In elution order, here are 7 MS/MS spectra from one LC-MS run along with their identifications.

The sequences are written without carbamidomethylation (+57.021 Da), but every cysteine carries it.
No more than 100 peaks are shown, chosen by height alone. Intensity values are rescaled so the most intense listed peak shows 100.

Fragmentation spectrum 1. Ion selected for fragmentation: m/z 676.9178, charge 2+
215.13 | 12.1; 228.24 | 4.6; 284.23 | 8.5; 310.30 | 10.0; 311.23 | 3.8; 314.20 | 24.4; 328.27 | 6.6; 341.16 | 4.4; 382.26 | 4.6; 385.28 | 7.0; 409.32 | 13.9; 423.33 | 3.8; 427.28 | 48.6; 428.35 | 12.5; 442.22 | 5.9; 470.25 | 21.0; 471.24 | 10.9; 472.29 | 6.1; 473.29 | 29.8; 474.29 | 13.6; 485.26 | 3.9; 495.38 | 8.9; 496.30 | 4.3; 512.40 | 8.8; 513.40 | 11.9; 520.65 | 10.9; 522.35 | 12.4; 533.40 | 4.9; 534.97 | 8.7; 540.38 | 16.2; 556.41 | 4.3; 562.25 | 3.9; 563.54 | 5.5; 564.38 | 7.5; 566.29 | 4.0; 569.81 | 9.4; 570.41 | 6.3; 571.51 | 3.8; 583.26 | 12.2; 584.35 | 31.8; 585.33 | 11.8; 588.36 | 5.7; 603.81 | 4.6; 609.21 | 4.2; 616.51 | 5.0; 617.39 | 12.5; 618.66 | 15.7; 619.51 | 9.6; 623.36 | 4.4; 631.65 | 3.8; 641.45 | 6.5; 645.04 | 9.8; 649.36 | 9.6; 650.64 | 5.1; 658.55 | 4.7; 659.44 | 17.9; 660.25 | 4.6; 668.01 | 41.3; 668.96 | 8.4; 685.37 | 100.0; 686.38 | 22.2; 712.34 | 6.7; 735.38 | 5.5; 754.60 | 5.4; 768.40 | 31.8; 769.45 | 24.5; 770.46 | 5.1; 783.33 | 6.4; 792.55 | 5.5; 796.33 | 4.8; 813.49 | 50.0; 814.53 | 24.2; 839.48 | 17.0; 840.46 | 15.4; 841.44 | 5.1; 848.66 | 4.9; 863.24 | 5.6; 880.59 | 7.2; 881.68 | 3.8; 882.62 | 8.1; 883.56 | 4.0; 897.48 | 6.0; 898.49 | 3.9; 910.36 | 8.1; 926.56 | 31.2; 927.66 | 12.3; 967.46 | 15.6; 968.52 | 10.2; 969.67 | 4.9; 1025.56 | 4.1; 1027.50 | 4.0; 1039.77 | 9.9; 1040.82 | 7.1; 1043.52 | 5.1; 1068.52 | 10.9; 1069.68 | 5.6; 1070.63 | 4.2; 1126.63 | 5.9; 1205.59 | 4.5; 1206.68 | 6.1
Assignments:
473.29	y4
588.36	y5 +D
685.37	y6 +P
813.49	y7 +K
926.56	y8 +I
1039.77	y9 +L
569.81	y10 2+ +V
215.13	b2 +TL
314.20	b3 +V
427.28	b4 +L
540.38	b5 +I
880.59	b8 +KPD
385.28	y3-NH3
409.32	b4-H2O
522.35	b5-H2O
512.40	a5
668.01	precursor-H2O 2+
428.35	b4 M+1
686.38	y6 M+1
814.53	y7 M+1
881.68	b8 M+1
927.66	y8 M+1
1040.82	y9 M+1
ID: TLVLIKPDAVQR, high

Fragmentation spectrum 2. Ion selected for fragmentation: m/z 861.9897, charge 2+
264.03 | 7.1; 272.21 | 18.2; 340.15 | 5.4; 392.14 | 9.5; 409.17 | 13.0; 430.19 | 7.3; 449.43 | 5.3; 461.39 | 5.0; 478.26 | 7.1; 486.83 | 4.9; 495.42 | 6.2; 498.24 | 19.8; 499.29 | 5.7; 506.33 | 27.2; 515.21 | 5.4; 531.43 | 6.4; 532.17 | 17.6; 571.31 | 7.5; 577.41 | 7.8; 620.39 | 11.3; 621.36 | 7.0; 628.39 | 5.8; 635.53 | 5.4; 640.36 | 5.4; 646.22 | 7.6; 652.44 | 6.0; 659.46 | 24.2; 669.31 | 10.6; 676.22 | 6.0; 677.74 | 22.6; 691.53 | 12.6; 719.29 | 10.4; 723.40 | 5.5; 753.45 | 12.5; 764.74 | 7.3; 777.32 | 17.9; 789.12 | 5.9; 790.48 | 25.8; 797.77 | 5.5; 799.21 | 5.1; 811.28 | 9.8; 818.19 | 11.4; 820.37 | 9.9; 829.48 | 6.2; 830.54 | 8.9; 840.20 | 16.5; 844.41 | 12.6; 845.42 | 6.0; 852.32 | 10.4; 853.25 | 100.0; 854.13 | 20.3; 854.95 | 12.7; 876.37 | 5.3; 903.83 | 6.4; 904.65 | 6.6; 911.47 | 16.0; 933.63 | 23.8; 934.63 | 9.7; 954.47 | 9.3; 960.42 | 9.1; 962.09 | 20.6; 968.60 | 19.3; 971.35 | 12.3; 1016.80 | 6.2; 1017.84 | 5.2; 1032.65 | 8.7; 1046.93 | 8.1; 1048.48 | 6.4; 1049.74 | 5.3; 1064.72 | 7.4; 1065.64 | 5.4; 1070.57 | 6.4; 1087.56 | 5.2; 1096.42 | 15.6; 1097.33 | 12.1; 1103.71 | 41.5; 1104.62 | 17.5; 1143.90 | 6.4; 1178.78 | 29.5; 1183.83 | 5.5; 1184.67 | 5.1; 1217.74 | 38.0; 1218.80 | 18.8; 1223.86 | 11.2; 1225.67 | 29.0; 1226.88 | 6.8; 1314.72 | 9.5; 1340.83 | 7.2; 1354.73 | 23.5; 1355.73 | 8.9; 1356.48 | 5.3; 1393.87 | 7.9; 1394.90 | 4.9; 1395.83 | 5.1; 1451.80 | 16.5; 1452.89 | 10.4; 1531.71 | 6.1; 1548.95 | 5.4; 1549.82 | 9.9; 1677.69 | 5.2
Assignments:
577.41	y5
691.53	y6 +N
820.37	y7 +E
933.63	y8 +I
1103.71	y10 +GI
1217.74	y11 +N
1354.73	y12 +H
506.33	b5
620.39	b6 +N
790.48	b8 +GI
1032.65	b10 +IE
1548.95	b15
659.46	b7-H2O
853.25	precursor-H2O 2+
934.63	y8 M+1
1104.62	y10 M+1
1218.80	y11 M+1
1355.73	y12 M+1
ID: VAVVHNGIIENFAALR, high

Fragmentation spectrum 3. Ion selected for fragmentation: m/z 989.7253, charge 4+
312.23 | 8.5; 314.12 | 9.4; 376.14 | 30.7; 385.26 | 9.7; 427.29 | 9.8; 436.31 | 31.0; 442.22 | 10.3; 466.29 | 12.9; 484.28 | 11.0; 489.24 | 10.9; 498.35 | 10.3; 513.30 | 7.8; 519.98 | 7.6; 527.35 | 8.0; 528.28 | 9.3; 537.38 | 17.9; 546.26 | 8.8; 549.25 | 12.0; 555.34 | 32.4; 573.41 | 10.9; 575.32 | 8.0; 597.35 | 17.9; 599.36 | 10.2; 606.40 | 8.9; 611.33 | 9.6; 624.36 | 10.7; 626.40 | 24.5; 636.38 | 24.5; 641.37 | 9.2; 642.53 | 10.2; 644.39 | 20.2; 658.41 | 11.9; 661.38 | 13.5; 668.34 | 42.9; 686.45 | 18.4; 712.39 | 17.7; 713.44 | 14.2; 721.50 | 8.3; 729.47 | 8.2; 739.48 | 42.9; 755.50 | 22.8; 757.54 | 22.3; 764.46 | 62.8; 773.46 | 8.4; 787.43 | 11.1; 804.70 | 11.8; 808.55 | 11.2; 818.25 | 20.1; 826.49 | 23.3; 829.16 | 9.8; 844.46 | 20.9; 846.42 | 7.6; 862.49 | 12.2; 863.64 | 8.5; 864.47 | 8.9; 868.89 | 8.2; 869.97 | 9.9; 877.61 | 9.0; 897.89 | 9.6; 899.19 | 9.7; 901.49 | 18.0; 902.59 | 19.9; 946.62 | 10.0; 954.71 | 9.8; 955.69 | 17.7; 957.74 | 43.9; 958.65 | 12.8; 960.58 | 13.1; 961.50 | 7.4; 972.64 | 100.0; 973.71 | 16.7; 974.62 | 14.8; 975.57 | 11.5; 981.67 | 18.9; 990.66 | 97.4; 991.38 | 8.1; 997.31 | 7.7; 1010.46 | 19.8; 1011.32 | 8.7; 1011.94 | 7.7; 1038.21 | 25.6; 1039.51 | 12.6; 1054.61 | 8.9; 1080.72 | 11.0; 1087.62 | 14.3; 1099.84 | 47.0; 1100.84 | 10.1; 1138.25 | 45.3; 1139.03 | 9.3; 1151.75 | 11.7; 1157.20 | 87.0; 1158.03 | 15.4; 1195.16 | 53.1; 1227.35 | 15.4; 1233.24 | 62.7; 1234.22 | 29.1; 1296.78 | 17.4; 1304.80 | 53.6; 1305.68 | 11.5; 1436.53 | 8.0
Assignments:
787.43	y9
844.46	y10 +G
901.49	y11 +G
519.98	y12 2+ +H
1151.75	y13 +L
376.14	b3 +M(+15.99)LD
489.24	b4 +L
546.26	b5 +G
661.38	b6 +D
846.42	b8 +GQ
1087.62	b10 +QI
528.28	b5-H2O
ID: M(+15.99)LDLGDGQQIYVEQCGNPEGKPVIFLHGGPGGGGGTER, high

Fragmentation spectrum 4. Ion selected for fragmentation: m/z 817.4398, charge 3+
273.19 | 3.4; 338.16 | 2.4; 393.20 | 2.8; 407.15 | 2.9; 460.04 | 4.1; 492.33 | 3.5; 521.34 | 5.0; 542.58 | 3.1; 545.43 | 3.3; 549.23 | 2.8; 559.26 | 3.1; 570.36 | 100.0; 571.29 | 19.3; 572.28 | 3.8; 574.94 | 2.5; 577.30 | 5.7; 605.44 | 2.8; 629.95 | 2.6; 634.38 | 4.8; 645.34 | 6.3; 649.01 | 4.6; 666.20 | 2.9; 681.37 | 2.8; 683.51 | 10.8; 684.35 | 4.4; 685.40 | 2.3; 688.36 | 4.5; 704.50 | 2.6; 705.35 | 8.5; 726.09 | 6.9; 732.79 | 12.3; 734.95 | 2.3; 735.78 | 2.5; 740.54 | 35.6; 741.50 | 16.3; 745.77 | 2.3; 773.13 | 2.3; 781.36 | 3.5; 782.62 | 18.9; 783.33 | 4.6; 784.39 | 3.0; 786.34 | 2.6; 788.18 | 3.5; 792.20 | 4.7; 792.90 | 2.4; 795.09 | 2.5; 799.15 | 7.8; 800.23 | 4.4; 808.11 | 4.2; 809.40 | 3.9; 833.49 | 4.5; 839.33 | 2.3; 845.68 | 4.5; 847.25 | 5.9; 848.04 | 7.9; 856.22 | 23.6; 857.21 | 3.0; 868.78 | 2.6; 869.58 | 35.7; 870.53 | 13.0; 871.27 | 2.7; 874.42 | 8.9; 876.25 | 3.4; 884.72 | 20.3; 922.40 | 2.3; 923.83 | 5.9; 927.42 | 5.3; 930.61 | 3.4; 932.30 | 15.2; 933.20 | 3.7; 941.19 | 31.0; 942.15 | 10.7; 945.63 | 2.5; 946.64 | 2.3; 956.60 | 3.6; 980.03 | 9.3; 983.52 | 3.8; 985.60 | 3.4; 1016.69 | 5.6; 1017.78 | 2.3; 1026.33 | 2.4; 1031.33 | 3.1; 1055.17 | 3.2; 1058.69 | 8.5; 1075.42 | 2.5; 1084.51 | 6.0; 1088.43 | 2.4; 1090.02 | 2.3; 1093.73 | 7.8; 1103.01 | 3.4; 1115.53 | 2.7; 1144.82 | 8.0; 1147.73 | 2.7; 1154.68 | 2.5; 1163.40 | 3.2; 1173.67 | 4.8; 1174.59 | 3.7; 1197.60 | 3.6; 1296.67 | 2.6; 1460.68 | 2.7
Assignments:
570.36	y5
683.51	y6 +L
740.54	y7 +G
869.58	y8 +E
1154.68	y11 +ATI
1084.51	b11
1197.60	b12 +L
1296.67	b13 +V
734.95	b15 2+ +AT
884.72	b18 2+ +IEG
941.19	b19 2+ +L
705.35	b7-NH3
782.62	b16-H2O 2+
932.30	b19-H2O 2+
856.22	b17 2+ or y17-H2O 2+
571.29	y5 M+1
741.50	y7 M+1
870.53	y8 M+1
ID: YLTAGESHGPALVATIEGLPAQVR, fairly high

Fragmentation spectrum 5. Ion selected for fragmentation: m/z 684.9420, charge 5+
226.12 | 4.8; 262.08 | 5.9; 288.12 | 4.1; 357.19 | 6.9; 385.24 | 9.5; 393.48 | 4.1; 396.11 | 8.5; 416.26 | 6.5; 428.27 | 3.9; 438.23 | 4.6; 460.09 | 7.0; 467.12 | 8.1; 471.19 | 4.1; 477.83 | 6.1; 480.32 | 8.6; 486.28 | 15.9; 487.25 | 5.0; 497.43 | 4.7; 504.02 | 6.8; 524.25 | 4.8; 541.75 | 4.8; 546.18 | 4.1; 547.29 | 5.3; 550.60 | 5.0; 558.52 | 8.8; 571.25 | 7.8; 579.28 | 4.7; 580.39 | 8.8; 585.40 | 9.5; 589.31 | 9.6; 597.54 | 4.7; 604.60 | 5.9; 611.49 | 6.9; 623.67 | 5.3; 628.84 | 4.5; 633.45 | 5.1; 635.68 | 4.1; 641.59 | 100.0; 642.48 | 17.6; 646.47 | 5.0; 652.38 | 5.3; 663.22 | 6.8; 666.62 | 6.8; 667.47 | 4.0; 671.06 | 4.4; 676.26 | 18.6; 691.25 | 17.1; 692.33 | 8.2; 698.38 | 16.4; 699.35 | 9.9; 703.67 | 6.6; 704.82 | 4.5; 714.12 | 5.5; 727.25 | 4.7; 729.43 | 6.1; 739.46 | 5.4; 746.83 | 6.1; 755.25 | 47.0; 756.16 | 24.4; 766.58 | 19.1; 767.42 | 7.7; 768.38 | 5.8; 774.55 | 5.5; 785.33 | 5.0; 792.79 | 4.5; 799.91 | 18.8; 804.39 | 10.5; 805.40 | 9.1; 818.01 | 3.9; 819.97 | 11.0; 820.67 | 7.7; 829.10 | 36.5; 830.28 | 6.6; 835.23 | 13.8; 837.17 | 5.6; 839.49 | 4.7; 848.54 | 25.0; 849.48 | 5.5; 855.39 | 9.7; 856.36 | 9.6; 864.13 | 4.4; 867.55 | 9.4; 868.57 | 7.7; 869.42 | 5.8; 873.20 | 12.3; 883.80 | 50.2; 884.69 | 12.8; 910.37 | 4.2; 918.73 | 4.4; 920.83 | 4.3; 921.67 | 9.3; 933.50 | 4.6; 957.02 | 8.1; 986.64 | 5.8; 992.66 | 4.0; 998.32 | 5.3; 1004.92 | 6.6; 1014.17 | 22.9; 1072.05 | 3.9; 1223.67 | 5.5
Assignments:
480.32	y3 +FWK
579.28	y4 +V
641.59	y11 2+
864.13	y15 2+
835.23	y21 3+
873.20	y22 3+ +N
416.26	b4
691.25	b7 +FGA
804.39	b8 +I
580.39	b11 2+ +NQL
766.58	b14 2+ +EKD
883.80	b16 2+ +YA
957.02	b17 2+ +F
1014.17	b18 2+ +N
226.12	b2-H2O
692.33	b7 M+1
ID: DKGDFGAINQLEKDYAFNLGGHINHSVFWK, high

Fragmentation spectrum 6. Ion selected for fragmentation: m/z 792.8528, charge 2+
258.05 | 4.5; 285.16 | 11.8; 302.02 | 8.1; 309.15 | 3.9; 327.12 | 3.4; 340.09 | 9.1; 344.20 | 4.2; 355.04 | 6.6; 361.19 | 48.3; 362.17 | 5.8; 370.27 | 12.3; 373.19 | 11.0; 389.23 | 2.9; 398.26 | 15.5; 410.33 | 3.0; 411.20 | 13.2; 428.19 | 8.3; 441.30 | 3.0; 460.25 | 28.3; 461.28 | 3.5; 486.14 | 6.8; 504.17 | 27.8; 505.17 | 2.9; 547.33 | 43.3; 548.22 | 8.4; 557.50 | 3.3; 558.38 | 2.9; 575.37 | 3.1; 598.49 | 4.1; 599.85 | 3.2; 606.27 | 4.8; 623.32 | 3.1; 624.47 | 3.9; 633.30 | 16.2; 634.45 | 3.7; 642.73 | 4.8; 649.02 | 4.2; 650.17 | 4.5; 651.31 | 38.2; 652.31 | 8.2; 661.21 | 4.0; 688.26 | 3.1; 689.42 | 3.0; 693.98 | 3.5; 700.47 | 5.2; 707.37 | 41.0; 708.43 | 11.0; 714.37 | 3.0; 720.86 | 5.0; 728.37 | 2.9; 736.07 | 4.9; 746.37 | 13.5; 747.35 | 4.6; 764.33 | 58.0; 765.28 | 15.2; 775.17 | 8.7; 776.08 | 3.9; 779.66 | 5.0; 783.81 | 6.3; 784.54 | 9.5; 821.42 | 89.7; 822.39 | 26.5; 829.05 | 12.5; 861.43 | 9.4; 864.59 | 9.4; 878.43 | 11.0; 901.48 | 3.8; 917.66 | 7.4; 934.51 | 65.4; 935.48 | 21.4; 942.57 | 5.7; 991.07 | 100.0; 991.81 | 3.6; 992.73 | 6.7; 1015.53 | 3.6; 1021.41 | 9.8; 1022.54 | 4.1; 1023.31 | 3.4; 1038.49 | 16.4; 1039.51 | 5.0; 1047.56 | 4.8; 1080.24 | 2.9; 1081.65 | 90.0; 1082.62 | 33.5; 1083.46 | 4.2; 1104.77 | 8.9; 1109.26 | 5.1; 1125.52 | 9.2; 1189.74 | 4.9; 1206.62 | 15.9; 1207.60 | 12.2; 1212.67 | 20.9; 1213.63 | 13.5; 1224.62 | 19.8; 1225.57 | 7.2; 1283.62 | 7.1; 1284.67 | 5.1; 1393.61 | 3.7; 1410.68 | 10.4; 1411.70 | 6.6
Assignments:
361.19	y2 +WR
460.25	y3 +V
547.33	y4 +S
707.37	y5 +C
821.42	y6 +N
411.20	y6 2+
934.51	y7 +L
1081.65	y8 +F
1212.67	y9 +M
1283.62	y10 +A
302.02	b3 +DGE
373.19	b4 +A
504.17	b5 +M
651.31	b6 +F
764.33	b7 +L
878.43	b8 +N
1038.49	b9 +C
1125.52	b10 +S
1224.62	b11 +V
1410.68	b12 +W
344.20	y2-NH3
285.16	b3-NH3
486.14	b5-H2O
633.30	b6-H2O
746.37	b7-H2O
861.43	b8-NH3
1021.41	b9-NH3
1206.62	b11-H2O
1393.61	b12-NH3
623.32	a6
362.17	y2 M+1
461.28	y3 M+1
505.17	b5 M+1
548.22	y4 M+1
634.45	b6-H2O M+1
652.31	b6 M+1
708.43	y5 M+1
747.35	b7-H2O M+1
765.28	b7 M+1
822.39	y6 M+1
935.48	y7 M+1
1022.54	b9-NH3 M+1
1039.51	b9 M+1
1082.62	y8 M+1
1207.60	b11-H2O M+1
1213.63	y9 M+1
1225.57	b11 M+1
1284.67	y10 M+1
1411.70	b12 M+1
ID: DGEAMFLNCSVWR, high

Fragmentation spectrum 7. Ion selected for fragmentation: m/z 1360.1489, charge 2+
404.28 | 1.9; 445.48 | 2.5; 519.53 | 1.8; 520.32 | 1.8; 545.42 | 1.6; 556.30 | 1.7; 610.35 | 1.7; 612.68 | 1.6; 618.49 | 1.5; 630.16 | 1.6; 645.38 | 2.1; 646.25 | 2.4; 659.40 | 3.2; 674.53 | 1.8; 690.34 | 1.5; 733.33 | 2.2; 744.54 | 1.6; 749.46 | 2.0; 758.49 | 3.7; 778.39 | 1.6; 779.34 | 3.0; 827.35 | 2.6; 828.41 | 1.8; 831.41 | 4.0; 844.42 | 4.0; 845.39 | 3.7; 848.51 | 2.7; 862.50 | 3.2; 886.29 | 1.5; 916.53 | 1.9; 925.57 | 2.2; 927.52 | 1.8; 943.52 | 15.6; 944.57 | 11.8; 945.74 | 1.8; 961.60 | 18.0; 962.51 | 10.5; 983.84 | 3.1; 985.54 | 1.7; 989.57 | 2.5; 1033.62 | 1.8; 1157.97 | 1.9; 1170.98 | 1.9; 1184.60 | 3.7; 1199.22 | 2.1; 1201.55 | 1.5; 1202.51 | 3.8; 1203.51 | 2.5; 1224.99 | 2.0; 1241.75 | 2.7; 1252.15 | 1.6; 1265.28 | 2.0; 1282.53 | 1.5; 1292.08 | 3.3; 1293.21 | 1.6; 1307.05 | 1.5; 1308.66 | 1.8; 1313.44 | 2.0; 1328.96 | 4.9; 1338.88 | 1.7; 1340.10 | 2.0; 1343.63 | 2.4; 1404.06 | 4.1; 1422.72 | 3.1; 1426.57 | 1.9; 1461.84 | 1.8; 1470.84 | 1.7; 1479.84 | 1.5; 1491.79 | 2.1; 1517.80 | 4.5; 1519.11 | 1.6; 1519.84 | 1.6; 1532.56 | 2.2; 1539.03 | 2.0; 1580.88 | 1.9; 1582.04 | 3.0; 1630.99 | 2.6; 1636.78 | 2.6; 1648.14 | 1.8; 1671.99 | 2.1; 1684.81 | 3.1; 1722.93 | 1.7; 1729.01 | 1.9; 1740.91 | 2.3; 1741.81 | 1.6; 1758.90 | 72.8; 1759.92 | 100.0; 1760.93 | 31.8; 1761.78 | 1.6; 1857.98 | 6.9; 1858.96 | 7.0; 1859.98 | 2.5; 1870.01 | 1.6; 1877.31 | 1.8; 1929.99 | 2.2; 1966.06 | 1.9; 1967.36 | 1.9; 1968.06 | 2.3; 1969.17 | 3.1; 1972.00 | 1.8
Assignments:
831.41	y15 2+
1758.90	y16 +P
1857.98	y17 +V
749.46	b7
862.50	b8 +L
961.60	b9 +V
1479.84	b13
1740.91	y16-H2O
844.42	b8-H2O
943.52	b9-H2O
962.51	b9 M+1
1858.96	y17 M+1
ID: GQLTEYGLVPEEYGGETMFVDVSAK, fairly high

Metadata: This sample is of Cutibacterium granulosum DSM 20700 origin. The sample was digested using trypsin. Tandem mass spectra were obtained on Orbitrap Fusion Lumos by means of CID fragmentation. Fragments were measured at unit resolution, so match them within 0.5 m/z.